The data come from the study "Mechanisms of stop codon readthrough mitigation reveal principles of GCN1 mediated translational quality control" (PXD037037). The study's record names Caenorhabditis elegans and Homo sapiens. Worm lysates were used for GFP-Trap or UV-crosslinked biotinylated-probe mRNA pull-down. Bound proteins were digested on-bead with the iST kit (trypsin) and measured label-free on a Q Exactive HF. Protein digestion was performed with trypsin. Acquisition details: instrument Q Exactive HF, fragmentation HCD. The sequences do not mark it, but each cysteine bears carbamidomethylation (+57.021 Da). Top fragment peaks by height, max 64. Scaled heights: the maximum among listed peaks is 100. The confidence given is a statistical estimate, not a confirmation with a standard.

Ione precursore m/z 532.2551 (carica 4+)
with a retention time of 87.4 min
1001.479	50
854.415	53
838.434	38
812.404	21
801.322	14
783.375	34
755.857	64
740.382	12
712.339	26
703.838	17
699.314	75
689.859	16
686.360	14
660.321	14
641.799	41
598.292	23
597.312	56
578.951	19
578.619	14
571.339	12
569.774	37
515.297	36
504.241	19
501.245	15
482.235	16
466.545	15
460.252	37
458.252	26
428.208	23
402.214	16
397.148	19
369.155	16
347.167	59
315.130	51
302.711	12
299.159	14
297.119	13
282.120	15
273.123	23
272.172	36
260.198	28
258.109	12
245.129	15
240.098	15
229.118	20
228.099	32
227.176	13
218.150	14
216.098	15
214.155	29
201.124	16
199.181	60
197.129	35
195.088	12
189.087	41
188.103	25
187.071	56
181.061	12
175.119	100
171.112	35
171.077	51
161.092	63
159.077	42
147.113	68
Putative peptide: STGEQIIDSGHFAADHIGDR (confidence 99%)
Modified residues: none
Chemical formula: C89H136N28O33
Share of listed intensity explained: 70%
Cleavages seen: 15 of 19
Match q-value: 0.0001
Organism: Caenorhabditis elegans
Measured neutral mass: 2124.991 Da
What each peak is: 175.12: y1 | 347.17: y3 | 460.25: y4 | 597.31: y5 | 299.16: y5++ | 712.34: y6 | 783.38: y7 | 854.42: y8 | 1001.48: y9 | 501.25: y9++ | 569.77: y10++ | 598.29: y11++ | 641.80: y12++ | 428.21: y12+++ | 699.31: y13++ | 466.55: y13+++ | 755.86: y14++ | 504.24: y14+++ | 812.40: y15++ | 189.09: b2 | 273.12: y2-NH3 | 171.08: b2-H2O | 228.10: b3-H2O | 161.09: a2 | 159.08: int TG | 171.11: int IG | 187.07: int GE | 195.09: int GH | 199.18: int II-CO | 201.12: int ID-CO | 227.18: int II | 229.12: int ID | 240.10: int EQ-H2O | 258.11: int EQ | 282.12: int SGH | 297.12: int GEQ-H2O | 315.13: int GEQ | 397.15: int DSGH